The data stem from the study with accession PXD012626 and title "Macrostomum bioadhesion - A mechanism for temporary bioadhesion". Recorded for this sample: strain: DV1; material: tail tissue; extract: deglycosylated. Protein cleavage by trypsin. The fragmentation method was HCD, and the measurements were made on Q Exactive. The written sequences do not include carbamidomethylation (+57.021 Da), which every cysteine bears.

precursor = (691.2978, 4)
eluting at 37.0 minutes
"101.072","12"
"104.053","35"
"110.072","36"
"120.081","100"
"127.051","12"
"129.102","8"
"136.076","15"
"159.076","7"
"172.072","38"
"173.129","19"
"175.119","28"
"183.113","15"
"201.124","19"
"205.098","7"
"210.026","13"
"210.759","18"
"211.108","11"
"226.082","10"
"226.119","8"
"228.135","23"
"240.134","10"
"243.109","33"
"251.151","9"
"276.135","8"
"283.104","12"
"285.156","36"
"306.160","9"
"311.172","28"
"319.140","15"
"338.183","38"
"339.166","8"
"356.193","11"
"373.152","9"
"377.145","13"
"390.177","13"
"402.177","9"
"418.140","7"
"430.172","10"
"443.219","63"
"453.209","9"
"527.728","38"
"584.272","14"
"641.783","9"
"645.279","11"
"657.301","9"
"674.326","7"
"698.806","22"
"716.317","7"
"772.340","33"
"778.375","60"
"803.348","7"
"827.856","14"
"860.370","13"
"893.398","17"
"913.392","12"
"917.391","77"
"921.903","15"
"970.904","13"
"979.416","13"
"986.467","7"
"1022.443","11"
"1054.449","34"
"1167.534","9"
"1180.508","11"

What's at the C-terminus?
Arginine, written R.

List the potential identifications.
INGAFGNMDGNQFNDLHGGSASDHMR (confidence 0.90)

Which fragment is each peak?
F immonium = 120.081, y9+ = 917.391, y3+ = 443.219, int NG = 172.072, b4-H2O+ = 338.183, y10++ = 527.728, b3+ = 285.156, H immonium = 110.072, M immonium = 104.053, y10+ = 1054.449, y14++ = 772.340, int NQ = 243.109, y1+ = 175.119, b2+ = 228.135, y13++ = 698.806, y16++ = 893.398, int FGN = 319.140, y17++ = 921.903, y11++ = 584.272, y15-NH3++ = 827.856, y8+ = 860.370, y18++ = 979.416, y18-NH3++ = 970.904, int NQF = 390.177, int FND = 377.145, y17-NH3++ = 913.392, Q immonium = 101.072, b2-NH3+ = 211.108, y5+ = 645.279, b4+ = 356.193, y11+ = 1167.534, y2+ = 306.160, y12++ = 641.783, b7-NH3+ = 657.301, int LH = 251.151, y7++ = 402.177, b4-NH3+ = 339.166, int QF = 276.135, b7+ = 674.326, int FG = 205.098, y6+ = 716.317, y7+ = 803.348, int SA = 159.076, int GNMD = 418.140

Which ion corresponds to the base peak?
The ion F immonium gives the peak at m/z 120.081; it corresponds to the immonium ion of phenylalanine.

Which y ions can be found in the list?
y1, y2, y3, y5, y6, y7, y8, y9, y10, y11, y12, y13, y14, y16, y17 and y18.